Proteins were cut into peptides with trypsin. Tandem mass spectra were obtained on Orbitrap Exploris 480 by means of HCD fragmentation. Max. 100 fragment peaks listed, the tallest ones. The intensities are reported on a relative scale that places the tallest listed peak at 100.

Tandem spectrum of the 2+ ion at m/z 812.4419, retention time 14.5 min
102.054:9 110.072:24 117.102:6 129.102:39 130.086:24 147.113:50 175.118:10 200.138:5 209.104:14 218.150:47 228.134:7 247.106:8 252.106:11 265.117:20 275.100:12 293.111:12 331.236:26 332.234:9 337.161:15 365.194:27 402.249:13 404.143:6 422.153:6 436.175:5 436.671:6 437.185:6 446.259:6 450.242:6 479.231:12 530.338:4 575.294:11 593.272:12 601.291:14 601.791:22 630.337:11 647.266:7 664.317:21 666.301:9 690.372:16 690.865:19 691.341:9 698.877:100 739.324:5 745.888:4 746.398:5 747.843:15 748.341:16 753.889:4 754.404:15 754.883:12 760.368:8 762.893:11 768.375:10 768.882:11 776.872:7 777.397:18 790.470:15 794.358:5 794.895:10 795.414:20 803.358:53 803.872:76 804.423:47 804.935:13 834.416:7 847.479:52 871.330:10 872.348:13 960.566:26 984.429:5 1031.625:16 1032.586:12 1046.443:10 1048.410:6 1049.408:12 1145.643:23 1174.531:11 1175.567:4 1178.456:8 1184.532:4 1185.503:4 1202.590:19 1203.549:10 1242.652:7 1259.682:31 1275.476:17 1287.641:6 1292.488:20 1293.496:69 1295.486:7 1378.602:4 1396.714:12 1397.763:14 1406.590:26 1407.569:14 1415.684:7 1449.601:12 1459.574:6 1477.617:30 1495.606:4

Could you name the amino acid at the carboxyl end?
Residue: arginine (R).

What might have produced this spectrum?
VQHNNALGPYKGGLR (99%)

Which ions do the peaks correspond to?
698.877 → y13(2+)
847.479 → y8
1259.682 → y12
365.194 → b3
960.566 → y9
110.072 → imm(H)
1145.643 → y11
664.317 → b6
777.397 → b7
690.372 → y13-17(2+)
790.470 → y7
754.404 → y14-17(2+)
402.249 → y4
593.272 → b5
479.231 → b4
762.893 → y14(2+)
630.337 → y12(2+)
175.118 → y1
760.368 → b7-17
1242.652 → y12-17
834.416 → b8
228.134 → b2
437.185 → HNNA internal
200.138 → a2
530.338 → y5
Looks chimeric with: EYEPEREDEDLAK (2+, m/z 811.86): y1 147.113, y2 218.150, b2 293.111, y3 331.236, b3 422.153, y4 446.259, b10 1292.488